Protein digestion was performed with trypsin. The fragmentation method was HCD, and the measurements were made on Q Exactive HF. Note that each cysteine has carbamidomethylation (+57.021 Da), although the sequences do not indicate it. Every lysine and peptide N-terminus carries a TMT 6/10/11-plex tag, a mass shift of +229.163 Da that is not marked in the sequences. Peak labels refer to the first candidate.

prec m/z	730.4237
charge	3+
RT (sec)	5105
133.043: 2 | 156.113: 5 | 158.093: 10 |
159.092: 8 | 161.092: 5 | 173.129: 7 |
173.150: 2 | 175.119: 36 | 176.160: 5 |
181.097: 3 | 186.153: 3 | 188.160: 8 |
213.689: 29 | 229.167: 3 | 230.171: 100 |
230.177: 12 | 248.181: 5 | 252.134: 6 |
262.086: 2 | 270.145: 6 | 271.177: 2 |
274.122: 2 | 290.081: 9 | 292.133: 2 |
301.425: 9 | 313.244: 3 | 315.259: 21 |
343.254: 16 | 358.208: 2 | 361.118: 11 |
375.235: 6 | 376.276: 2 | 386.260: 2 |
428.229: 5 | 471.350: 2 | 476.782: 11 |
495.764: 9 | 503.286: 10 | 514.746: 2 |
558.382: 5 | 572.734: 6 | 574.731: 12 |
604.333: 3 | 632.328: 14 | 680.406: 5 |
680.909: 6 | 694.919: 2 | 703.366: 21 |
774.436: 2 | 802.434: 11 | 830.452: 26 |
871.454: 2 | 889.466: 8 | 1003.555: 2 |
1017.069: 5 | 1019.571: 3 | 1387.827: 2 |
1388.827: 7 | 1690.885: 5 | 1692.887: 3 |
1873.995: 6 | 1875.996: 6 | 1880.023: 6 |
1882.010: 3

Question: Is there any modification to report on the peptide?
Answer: No modification to report.

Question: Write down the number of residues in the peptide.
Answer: 15 residues in total.

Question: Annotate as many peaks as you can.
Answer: 133.043 (C(cam) immonium), 158.093 (y1-17), 159.092 (W immonium), 175.119 (y1), 230.171 (tag ion), 252.134 (int PTA-18), 270.145 (int PTA), 271.177 (y2-17), 315.259 (a1), 343.254 (b1), 358.208 (y3-17), 361.118 (int CEA), 375.235 (y3), 503.286 (b2), 558.382 (int SLK), 604.333 (a3), 632.328 (b3), 680.406 (b8^2), 680.909 (b8^2 iso1), 703.366 (b4), 774.436 (a5), 802.434 (b5), 830.452 (y7), 871.454 (b6-18), 889.466 (b6), 1387.827 (y10)

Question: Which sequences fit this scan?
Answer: {"ICEAVSLKPTAWSLR": "99%"}

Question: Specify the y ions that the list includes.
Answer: y1, y3, y7 and y10.

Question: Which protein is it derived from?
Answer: Protein kinase C epsilon type (Prkce, P16054), residues 12 to 26.